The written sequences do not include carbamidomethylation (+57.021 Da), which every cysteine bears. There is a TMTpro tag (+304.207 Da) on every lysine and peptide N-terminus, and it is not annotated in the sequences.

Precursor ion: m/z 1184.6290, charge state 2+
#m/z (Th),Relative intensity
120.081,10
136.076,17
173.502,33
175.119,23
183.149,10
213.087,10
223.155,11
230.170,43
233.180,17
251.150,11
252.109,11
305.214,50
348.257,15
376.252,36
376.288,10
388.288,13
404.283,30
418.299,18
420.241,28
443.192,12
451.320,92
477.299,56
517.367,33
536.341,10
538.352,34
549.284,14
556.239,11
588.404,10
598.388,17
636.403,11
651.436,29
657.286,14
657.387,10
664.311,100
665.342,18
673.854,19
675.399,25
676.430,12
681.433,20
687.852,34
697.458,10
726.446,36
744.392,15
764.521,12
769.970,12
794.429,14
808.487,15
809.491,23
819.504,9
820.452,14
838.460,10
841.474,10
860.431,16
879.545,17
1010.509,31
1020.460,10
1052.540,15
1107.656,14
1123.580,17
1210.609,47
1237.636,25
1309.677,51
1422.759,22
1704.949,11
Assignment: DEDPVCLQLDDILSK [0.99]
PTMs: only the fixed ones | Molecular formula: C90[13C]14H172N20[15N]4O35S | Theoretical neutral mass: 2367.2489 Da | Explained intensity: 30% | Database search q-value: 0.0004 | Organism: Rattus norvegicus | Stretches of unproven order: P4-V5, L7-Q8, L9-D10
Annotated peaks:
305.21 → tag ion
420.24 → b1
451.32 → y1
538.35 → y2
549.28 → b2
651.44 → y3
664.31 → b3
764.52 → y4
860.43 → b5
879.55 → y5
1020.46 → b6
1107.66 → y7
1704.95 → y12

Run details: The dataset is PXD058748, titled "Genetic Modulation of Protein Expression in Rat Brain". The analysed material came from Rattus norvegicus. Sample details: material: whole brain. Proteolysis was carried out with trypsin. Tandem mass spectra were obtained on Orbitrap Fusion by means of HCD fragmentation.